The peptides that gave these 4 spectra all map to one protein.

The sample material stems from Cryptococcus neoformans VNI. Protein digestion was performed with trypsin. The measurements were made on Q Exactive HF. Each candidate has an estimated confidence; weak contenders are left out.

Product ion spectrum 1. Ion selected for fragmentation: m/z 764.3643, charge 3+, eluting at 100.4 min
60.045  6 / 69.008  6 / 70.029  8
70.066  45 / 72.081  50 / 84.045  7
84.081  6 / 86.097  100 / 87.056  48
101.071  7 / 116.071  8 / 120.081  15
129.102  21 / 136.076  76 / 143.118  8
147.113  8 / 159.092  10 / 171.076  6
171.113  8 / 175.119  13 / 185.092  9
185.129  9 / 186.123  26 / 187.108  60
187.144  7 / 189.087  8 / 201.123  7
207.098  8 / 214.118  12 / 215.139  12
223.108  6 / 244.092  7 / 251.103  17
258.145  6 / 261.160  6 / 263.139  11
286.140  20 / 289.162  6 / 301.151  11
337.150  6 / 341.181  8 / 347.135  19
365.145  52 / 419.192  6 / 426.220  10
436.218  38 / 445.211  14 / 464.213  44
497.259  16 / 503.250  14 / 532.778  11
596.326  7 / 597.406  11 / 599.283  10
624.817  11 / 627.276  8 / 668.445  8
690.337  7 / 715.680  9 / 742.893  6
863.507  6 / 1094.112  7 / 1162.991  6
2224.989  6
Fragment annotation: y_1+ at 175.119; y_2+ at 289.162; y_3+ at 426.220; y_4+ at 497.259; y_5+ at 596.326; y_9++ at 532.778; y_11++ at 624.817; y_12++ at 690.337; b_2+ at 251.103; b_3+ at 365.145; b_4+ at 464.213; b_5+ at 627.276; b_3-H2O+ at 347.135; a_2+ at 223.108; a_3+ at 337.150; a_4+ at 436.218; a_5+ at 599.283; internal GI-CO at 143.118; internal GI at 171.113; internal PS at 185.092; internal NV-CO at 186.123; internal NV at 214.118; internal VY at 263.139; internal GID at 286.140; internal SNV at 301.151; imm. S at 60.045; imm. P at 70.066; imm. V at 72.081; imm. E-H2O at 84.045; imm. L/I at 86.097; imm. N at 87.056; imm. Y at 136.076
Candidate: YSNVYGIDMPSPEELVAHNR
Match confidence: 99%
Other possibilities: none in contention

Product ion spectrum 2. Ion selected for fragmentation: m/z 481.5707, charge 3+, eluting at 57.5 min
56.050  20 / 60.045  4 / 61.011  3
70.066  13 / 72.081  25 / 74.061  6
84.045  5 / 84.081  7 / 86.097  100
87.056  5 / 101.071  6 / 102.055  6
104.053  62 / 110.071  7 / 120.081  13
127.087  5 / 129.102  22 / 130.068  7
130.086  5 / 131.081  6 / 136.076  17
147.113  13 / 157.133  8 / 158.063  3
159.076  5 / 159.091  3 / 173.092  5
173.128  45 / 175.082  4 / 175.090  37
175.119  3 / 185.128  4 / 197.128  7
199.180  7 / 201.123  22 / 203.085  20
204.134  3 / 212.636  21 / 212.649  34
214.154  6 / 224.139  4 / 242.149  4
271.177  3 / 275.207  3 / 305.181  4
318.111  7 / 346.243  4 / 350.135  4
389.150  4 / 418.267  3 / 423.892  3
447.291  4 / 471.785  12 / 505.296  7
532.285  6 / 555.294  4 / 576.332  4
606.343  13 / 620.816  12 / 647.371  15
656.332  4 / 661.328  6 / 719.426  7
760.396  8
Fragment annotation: y_1+ at 147.113; y_1++ at 74.061; y_2+ at 275.207; y_3+ at 346.243; y_4+ at 447.291; y_5+ at 576.332; y_6+ at 647.371; y_10++ at 555.294; y_11++ at 620.816; y_12++ at 656.332; b_2+ at 203.085; y_1-H2O+ at 129.102; y_1-NH3+ at 130.086; a_2+ at 175.090; internal LA-CO at 157.133; internal TA at 173.092; internal LA at 185.128; internal MGE at 318.111; internal GEY at 350.135; internal AMGE at 389.150; imm. E-H2O at 84.045; imm. K-NH3 at 84.081; imm. L/I at 86.097; imm. E at 102.055; imm. M at 104.053; imm. Y at 136.076
Candidate: MAMGEYLAETAKK
Match confidence: 99%
Other possibilities: none in contention
Likely also present: QLITSLTGK (2+, m/z 480.79): y_2+ at 204.134; b_2+ at 242.149; y_3+ at 305.181; y_4+ at 418.267; y_5+ at 505.296; y_6+ at 606.343; y_7+ at 719.426

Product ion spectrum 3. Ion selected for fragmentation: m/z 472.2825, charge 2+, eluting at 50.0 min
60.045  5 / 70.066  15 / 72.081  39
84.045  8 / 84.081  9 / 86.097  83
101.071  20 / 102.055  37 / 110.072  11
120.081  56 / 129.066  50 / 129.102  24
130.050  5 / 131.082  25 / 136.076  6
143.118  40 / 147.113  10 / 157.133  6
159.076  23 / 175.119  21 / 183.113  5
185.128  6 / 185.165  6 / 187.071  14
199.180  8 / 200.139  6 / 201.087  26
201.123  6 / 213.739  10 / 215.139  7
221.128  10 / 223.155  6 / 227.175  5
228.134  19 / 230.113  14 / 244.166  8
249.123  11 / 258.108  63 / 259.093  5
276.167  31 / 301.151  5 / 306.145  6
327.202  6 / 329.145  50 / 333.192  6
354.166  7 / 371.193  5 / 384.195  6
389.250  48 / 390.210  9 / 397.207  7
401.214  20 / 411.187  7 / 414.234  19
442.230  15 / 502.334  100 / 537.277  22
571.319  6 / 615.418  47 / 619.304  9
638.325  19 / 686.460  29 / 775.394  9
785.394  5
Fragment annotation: y_1+ at 175.119; y_2+ at 276.167; y_3+ at 389.250; y_4+ at 502.334; y_5+ at 615.418; y_6+ at 686.460; b_2+ at 129.066; b_3+ at 258.108; b_4+ at 329.145; b_5+ at 442.230; a_2+ at 101.071; a_3+ at 230.113; a_4+ at 301.151; a_5+ at 414.234; internal AI-CO at 157.133; internal GE-CO at 159.076; internal AI at 185.128; internal GE at 187.071; internal II-CO at 199.180; internal EA at 201.087; internal IT at 215.139; internal II at 227.175; internal GEAI at 371.193; imm. E-H2O at 84.045; imm. L/I at 86.097; imm. E at 102.055
Candidate: AGEAIIITR
Match confidence: 99%
Other possibilities: none in contention

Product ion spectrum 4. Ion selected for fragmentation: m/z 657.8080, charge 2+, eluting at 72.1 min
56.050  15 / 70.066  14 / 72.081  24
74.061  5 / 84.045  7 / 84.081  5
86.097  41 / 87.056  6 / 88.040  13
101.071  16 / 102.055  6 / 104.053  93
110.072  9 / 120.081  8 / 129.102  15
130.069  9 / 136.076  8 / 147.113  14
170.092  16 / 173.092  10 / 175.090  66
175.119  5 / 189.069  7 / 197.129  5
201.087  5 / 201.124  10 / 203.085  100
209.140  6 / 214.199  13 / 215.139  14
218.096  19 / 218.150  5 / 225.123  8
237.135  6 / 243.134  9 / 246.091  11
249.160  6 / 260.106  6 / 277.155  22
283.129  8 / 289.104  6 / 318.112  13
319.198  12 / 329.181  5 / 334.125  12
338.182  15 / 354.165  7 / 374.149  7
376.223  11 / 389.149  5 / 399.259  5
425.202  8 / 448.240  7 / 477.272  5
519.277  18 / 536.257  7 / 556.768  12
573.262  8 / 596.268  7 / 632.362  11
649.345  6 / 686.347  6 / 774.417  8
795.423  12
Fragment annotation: y_1+ at 147.113; y_2+ at 218.150; y_3+ at 319.198; y_4+ at 448.240; y_5+ at 519.277; y_6+ at 632.362; y_7+ at 795.423; y_10++ at 556.768; b_2+ at 203.085; b_3+ at 334.125; y_1-H2O+ at 129.102; y_2-NH3+ at 201.124; a_2+ at 175.090; internal TA at 173.092; internal MG at 189.069; internal AE at 201.087; internal YL-CO at 249.160; internal AMG at 260.106; internal YL at 277.155; internal MGE at 318.112; internal AMGE at 389.149; imm. T at 74.061; imm. E-H2O at 84.045; imm. K-NH3 at 84.081; imm. L/I at 86.097; imm. E at 102.055; imm. M at 104.053; imm. Y at 136.076
Candidate: MAMGEYLAETAK
Match confidence: 99%
Other possibilities: none in contention

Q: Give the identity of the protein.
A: Amidophosphoribosyltransferase (CNAG_02853, J9VMK7).

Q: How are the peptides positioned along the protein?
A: AGEAIIITR (234-242), MAMGEYLAETAK (283-294), MAMGEYLAETAKK (283-295), YSNVYGIDMPSPEELVAHNR (410-429).

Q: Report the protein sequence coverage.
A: Covered residues: 42/554 (8%).